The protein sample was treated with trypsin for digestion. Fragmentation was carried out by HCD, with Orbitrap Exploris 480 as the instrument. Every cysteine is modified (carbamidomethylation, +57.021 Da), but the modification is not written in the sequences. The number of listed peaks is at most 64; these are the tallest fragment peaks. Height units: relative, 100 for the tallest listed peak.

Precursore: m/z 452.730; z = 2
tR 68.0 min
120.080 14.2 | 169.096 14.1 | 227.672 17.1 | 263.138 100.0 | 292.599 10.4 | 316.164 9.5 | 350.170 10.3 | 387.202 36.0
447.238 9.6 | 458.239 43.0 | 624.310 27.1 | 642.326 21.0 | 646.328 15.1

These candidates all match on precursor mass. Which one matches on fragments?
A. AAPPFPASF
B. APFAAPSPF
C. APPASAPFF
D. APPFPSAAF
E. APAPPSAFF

APFAAPSPF, choice B.

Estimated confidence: 0.98
Fragment matches: 120.080 -> immonium F, 169.096 -> b2, 263.138 -> y2, 316.164 -> b3, 350.170 -> y3, 387.202 -> b4, 458.239 -> b5, 624.310 -> b7-H2O, 642.326 -> b7